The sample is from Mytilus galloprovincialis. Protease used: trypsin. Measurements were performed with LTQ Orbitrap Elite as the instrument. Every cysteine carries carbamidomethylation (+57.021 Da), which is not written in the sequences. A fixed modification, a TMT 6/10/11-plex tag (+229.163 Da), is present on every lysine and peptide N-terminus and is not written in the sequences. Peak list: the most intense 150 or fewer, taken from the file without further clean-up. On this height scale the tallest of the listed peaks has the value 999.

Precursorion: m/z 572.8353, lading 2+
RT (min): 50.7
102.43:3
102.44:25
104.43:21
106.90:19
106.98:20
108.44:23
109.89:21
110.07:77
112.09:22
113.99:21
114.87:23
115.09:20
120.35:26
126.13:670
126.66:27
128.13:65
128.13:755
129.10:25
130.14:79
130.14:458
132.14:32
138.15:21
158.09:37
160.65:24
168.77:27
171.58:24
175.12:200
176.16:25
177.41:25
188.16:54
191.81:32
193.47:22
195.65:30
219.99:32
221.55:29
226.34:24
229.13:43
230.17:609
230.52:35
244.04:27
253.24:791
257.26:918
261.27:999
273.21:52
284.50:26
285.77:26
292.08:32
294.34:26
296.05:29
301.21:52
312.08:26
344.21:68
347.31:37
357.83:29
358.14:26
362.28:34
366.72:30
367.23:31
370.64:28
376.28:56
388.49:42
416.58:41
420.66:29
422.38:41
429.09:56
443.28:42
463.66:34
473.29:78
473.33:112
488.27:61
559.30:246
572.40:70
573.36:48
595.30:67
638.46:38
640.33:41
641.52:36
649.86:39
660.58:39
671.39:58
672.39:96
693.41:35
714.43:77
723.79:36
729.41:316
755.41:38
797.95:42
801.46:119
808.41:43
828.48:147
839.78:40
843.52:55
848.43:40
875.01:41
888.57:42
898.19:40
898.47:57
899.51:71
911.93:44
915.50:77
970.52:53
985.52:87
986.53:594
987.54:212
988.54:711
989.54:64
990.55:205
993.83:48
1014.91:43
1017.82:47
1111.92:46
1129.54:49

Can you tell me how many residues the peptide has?
It has 10 residues.

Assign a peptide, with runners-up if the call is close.
NSGAIGVAAR (confidence 99%)

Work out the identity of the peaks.
128.13 reporter; 126.13 reporter; 230.17 cleaved tag; 130.14 reporter; 729.41 b6; 559.30 b4; 175.12 y1; 828.48 b7; 801.46 y9; 672.39 b5; 130.14 reporter; 473.29 y5; 714.43 y8; 899.51 b8; 344.21 b1; 128.13 reporter; 488.27 b3; 229.13 y2-NH3; 158.09 y1-NH3; 112.09 immonium R-NH3

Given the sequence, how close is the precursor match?
-0.2 ppm, based on a calculated m/z of 572.8354.

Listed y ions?
y1, y5, y8 and y9.

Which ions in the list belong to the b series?
b1, b3, b4, b5, b6, b7 and b8.